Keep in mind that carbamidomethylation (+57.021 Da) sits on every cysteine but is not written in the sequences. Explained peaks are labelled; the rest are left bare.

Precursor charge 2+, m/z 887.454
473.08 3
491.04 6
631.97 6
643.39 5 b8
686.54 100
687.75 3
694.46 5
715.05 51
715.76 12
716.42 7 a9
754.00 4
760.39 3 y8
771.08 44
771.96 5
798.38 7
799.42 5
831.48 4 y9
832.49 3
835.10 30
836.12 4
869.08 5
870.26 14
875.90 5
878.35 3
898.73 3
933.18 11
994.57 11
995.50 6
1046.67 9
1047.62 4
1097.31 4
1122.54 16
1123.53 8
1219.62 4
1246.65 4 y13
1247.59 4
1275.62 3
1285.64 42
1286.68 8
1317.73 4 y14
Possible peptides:
  AATAAAADTQAATAAAADIK, probability 90%
Elemental formula: C73H124N22O29
Bonds covered: 5 of 19
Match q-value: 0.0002
Source protein: Uncharacterized protein (CHLRE_03g145647v5, A0A2K3DVC5)
Protein's organism: Chlamydomonas reinhardtii
Order not fixed by the main ion series: A1-A6, T9-A11, T13-K20

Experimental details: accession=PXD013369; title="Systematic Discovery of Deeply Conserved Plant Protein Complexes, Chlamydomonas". The sample was sourced from Chlamydomonas reinhardtii. Conditions of this sample: run type: fraction series; strain: UTEX 2337 (cell wall-less); material: whole cells; extract: nuclear extract (CelLytic PN kit); method: size exclusion fractionation (BioSep-SEC-s4000), Orbitrap Fusion; fraction: 14. Digest: trypsin. Low-resolution MS/MS; allow 0.5 m/z on fragment masses.